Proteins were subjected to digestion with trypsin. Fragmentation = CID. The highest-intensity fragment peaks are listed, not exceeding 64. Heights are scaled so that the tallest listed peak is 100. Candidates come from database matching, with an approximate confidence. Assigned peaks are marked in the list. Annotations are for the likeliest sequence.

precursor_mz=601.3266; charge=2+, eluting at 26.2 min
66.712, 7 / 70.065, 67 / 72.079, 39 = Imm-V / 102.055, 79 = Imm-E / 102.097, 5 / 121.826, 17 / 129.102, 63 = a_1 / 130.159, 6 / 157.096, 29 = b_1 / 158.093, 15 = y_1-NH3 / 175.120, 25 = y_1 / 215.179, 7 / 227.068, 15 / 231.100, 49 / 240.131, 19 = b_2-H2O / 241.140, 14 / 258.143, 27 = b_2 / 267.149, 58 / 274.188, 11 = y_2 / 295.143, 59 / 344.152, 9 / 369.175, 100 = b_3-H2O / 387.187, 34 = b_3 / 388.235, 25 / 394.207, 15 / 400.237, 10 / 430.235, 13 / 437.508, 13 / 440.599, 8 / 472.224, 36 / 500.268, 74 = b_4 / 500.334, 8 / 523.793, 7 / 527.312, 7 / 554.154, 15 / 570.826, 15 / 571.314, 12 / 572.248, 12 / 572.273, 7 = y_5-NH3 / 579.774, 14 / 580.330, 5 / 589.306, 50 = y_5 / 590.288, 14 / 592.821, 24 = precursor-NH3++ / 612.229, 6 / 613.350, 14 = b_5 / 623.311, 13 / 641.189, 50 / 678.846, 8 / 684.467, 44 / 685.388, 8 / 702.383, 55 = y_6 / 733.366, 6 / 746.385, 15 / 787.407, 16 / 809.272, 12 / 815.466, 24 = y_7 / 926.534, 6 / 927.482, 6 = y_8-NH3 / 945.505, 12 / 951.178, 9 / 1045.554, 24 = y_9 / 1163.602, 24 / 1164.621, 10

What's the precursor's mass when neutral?
(m/z − 1.00728) × 2 = 1200.639 Da.

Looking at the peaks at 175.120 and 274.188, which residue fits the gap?
Taking the difference yields 99.068, in agreement with valine (V), residue mass 99.068.

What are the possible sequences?
* [+43.0058]-LTELLNSNVR (0.90)

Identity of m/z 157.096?
m/z 157.096 is identified as b_1, representing the first residue (L), charge 1+.

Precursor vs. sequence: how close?
The error is -6.3 ppm relative to the theoretical m/z of 601.3304.

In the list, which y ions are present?
y1, y2, y5, y6, y7 and y9.

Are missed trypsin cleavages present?
No site was missed.